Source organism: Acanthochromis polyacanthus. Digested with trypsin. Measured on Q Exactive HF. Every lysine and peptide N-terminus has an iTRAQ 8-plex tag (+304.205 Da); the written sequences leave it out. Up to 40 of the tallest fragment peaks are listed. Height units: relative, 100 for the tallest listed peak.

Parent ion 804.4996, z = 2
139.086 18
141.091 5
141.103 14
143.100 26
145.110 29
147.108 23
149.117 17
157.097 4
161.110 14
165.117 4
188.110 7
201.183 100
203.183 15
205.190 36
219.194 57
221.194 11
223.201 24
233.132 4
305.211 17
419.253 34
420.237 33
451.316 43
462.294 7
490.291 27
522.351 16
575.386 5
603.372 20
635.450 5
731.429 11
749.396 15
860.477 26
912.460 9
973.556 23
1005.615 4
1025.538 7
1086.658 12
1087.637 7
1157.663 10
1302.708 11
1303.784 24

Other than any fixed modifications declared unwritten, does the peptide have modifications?
No, there is none to report.

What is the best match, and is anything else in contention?
1) NALQELLAK (very strong)

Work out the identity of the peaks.
451.316 is y1; 522.351 is y2; 1005.615 is y6; 419.253 is b1; 490.291 is b2; 603.372 is b3; 731.429 is b4; 860.477 is b5; 973.556 is b6; 1086.658 is b7; 1157.663 is b8; 462.294 is a2; 575.386 is a3; 305.211 is whole tag